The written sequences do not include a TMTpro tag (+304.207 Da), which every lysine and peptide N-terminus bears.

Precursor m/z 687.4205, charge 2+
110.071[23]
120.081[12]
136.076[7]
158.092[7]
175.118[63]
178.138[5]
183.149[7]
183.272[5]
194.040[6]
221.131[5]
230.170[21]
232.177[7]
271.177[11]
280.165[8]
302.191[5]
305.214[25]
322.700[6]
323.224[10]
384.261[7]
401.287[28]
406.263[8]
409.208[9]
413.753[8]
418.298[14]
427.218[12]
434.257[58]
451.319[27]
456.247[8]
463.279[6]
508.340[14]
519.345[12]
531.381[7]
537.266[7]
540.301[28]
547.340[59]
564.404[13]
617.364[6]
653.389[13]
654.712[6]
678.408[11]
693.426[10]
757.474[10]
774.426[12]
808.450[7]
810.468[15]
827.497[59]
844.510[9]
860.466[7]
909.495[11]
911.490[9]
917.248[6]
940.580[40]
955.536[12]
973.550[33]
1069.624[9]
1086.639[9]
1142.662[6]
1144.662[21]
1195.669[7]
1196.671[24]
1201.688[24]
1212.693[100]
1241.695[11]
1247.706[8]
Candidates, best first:
1) EIPLSEILR (99%)
Modified residues: only the fixed ones
Precursor mass error: +1.0 ppm
Intensity explained: 51%
Bonds covered: 7 of 8
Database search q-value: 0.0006
Protein match: Serine/threonine-protein kinase D3 (Prkd3, Q8K1Y2)
Organism: Mus musculus
Order not fixed by the main ion series: P3-L4
Explained peaks:
110.071[23] "unknown"
120.081[12] "unknown"
136.076[7] "unknown"
158.092[7] "y1-NH3"
175.118[63] "y1"
178.138[5] "unknown"
183.149[7] "unknown"
183.272[5] "unknown"
194.040[6] "unknown"
221.131[5] "unknown"
230.170[21] "unknown"
232.177[7] "unknown"
271.177[11] "y2-NH3"
280.165[8] "unknown"
302.191[5] "unknown"
305.214[25] "intact tag"
322.700[6] "unknown"
323.224[10] "unknown"
384.261[7] "y3-NH3"
401.287[28] "y3"
406.263[8] "a1"
409.208[9] "unknown"
413.753[8] "unknown"
418.298[14] "unknown"
427.218[12] "PLSE internal"
434.257[58] "b1"
451.319[27] "unknown"
456.247[8] "unknown"
463.279[6] "unknown"
508.340[14] "unknown"
519.345[12] "a2"
531.381[7] "unknown"
537.266[7] "unknown"
540.301[28] "PLSEI internal"
547.340[59] "b2"
564.404[13] "unknown"
617.364[6] "y5"
653.389[13] "PLSEIL internal"
654.712[6] "unknown"
678.408[11] "precursor-H2O²⁺"
693.426[10] "unknown"
757.474[10] "b4"
774.426[12] "unknown"
808.450[7] "unknown"
810.468[15] "y7-NH3"
827.497[59] "y7"
844.510[9] "b5"
860.466[7] "unknown"
909.495[11] "unknown"
911.490[9] "unknown"
917.248[6] "unknown"
940.580[40] "y8"
955.536[12] "b6-H2O"
973.550[33] "b6"
1069.624[9] "unknown"
1086.639[9] "b7"
1142.662[6] "unknown"
1144.662[21] "unknown"
1195.669[7] "unknown"
1196.671[24] "unknown"
1201.688[24] "unknown"
1212.693[100] "unknown"
1241.695[11] "unknown"
1247.706[8] "unknown"

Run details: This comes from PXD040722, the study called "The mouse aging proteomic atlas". The sample under study is from Mus musculus. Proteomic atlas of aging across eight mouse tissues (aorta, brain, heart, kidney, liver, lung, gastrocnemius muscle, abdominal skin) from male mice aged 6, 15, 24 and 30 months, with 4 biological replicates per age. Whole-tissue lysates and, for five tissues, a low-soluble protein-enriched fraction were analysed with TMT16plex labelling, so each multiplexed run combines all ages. Conditions of this sample: strain: C57BL/6J; genotype: wild type; mixed in run: ages 6, 15, 24 and 30 months. The protease here was trypsin. Instrument of acquisition: Orbitrap Fusion Lumos.